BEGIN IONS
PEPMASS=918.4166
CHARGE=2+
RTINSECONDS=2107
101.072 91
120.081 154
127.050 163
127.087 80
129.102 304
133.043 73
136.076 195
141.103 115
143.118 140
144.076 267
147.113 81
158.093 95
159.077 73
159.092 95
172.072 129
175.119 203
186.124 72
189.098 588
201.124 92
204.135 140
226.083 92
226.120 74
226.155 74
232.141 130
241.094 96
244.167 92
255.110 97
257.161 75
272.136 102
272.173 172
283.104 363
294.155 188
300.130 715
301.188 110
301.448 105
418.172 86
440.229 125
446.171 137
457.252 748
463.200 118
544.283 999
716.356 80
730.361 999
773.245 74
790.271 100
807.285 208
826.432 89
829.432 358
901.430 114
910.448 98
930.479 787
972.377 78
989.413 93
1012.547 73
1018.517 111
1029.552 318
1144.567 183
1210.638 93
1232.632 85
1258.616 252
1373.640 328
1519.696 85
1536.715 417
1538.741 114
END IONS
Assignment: [+57.0215]-NQYDNDVTVWSPQGR (0.80); something else (0.20)
Precursor neutral mass: 1834.819 Da
Peak assignments: Imm-Q (101.072) | Imm-Y (136.076) | a1 (144.076) | y1-NH3 (158.093) | Imm-W (159.092) | b1 (172.072) | y1 (175.119) | int(VT) (201.124) | int(PQ) (226.120) | y2 (232.141) | a2 (272.136) | b2-NH3 (283.104) | b2 (300.130) | y4-NH3 (440.229) | b3-NH3 (446.171) | y4 (457.252) | b3 (463.200) | y5 (544.283) | y6 (730.361) | b6-NH3 (790.271) | b6 (807.285) | y7 (829.432) | y8 (930.479) | y9 (1029.552) | y10 (1144.567) | y11 (1258.616) | y12 (1373.640) | y13-NH3 (1519.696) | y13 (1536.715)

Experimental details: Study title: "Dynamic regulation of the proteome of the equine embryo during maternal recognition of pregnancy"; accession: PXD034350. Biological source: Equus caballus. Embryo samples concentrated on 10K Amicon filters, short SDS-PAGE, in-gel reduction, alkylation, LysC and trypsin digestion; nano-LC on a 50 cm C18 EasySpray column coupled to a Q Exactive HF-X, data-dependent acquisition, MaxQuant analysis. Sample conditions: material: embryo (conceptus). Cleavage enzyme: trypsin. Fragmented using HCD.